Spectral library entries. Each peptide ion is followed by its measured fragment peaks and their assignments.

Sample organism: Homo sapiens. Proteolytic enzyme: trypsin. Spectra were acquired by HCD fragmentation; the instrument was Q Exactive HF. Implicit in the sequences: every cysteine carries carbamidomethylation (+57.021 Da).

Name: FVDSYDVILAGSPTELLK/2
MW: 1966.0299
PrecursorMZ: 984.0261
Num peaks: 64
120.081 78 F immonium
130.065 14
136.076 26 Y immonium
147.113 16 y1
156.077 20
159.092 62
163.112 14
171.092 34
173.092 25
173.128 21
174.088 13
180.103 13
183.113 16
197.129 13
201.124 16
203.066 29 int(DS)
219.149 46 a2
228.134 19
237.091 52
239.106 19
243.134 31 int(EL)
247.144 35 b2
252.135 15
316.151 28
328.151 16 int(PTE)
362.171 34 b3
366.130 28 int(DSY)
373.280 16 y3
431.193 15 b4-H2O
441.234 17 int(PTEL)
445.192 29
481.156 23 int(DSYD)
554.319 13 int(PTELL)
580.227 23
638.315 13
680.366 13
700.424 54 y6
727.296 34 b6
769.407 23
844.477 97 y8
908.436 15
915.514 68 y9
972.428 15
1001.925 13
1003.425 13
1028.598 100 y10
1037.481 13
1053.939 13
1088.470 16
1101.476 28
1141.681 60 y11
1200.539 37
1201.561 15
1210.545 17
1240.755 14 y12
1264.534 25
1328.607 16
1355.777 30 y13
1392.593 27
1490.614 13
1523.643 23
1618.656 33
1703.753 16
1732.802 16
Est. probability: 99%

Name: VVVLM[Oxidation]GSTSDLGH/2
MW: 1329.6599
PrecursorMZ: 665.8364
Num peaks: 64
120.081 27
129.102 11
136.076 37
143.082 7
147.113 10
155.081 8
156.077 33 y1
171.149 62 a2
173.129 11
175.119 13
180.102 22
185.165 20 int(VL-CO)
186.124 15
187.108 7
199.097 8
199.144 100 b2
201.123 9
213.098 36 y2
213.160 10 int(VL)
214.119 21
215.139 8
221.092 18
233.165 24
237.123 7
239.106 35
253.191 8
261.126 8 int(LM[Oxidation])
261.159 8
265.118 8
272.171 10
277.141 7
298.212 37 b3
320.161 8
322.187 9
326.181 17 y3
334.140 14
352.148 8
360.195 11 int(VLM[Oxidation])
372.223 8
428.692 7
433.207 23
441.209 9 y4
449.262 11
517.234 7 y10²⁺
528.240 15 y5
629.289 8 y6
638.308 8
688.379 9
708.286 8
716.322 12 y7
743.441 15
773.342 54 y8
800.463 14
856.379 12 y9-CH4SO
873.447 7
890.469 7 b9
897.513 60
920.376 33 y9
969.464 14 y10-CH4SO
1011.563 8
1033.462 19 y10
1068.535 12 y11-CH4SO
1069.469 23
1132.531 14 y11
Est. probability: 99%